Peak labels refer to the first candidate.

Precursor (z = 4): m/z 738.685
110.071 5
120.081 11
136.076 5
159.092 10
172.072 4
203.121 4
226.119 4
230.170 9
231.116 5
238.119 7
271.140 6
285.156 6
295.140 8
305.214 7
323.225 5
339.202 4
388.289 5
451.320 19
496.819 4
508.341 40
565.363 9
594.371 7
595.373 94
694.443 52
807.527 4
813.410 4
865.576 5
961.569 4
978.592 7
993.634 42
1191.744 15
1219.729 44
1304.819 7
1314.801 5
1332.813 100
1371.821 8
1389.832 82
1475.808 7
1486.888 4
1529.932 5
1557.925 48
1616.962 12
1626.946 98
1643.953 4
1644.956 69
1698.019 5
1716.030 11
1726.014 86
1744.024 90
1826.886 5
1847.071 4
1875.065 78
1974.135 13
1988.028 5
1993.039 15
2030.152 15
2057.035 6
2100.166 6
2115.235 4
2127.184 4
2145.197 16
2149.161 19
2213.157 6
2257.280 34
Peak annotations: {"451.320": "y1 +K(+304.21)", "508.341": "y2 +G", "595.373": "y3 +S", "694.443": "y4 +V", "807.527": "y5 +L", "978.592": "y7 +GN", "865.576": "b2 +(+304.21)-QK(+304.21)", "993.634": "b3 +Q", "1219.729": "b5 +PE", "1332.813": "b6 +I", "1389.832": "b7 +G", "1486.888": "b8 +P", "1557.925": "b9 +A", "1644.956": "b10 +S", "1744.024": "b11 +V", "1875.065": "b12 +M", "1974.135": "b13 +V", "2145.197": "b15 +GN", "961.569": "y7-NH3", "1314.801": "b6-H2O", "1371.821": "b7-H2O", "1626.946": "b10-H2O", "1726.014": "b11-H2O", "2127.184": "b15-H2O", "1304.819": "a6", "1529.932": "a9", "1616.962": "a10", "1716.030": "a11", "1847.071": "a12", "172.072": "int. GN", "203.121": "int. VM-CO", "226.119": "int. QP", "231.116": "int. VM", "271.140": "int. VGN", "285.156": "int. GNL", "339.202": "int. IGPA", "305.214": "cleaved tag"}
Top candidate: (+304.21)-QK(+304.21)QPEIGPASVMVGNLVSGK(+304.21)
Assignment confidence: 0.99
PTMs: a TMTpro tag on the N-terminus, a TMTpro tag on K2 and a TMTpro tag on K20
Chemical formula: C112[13C]21H226N28[15N]6O37S
Cleavages seen: 16 of 19
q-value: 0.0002
Taxon: Rattus norvegicus
Neutral mass: 2950.711 Da
Residues whose order the peaks leave open: Q1-K2, P4-E5, G14-N15

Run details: The material is from Rattus norvegicus. Sample details: material: hippocampus; time: young adult (8 weeks old at start); tmt mix: ethanol gavage and water gavage rats; fraction: 16. Proteolysis was carried out with trypsin. Analysis was carried out on Q Exactive HF.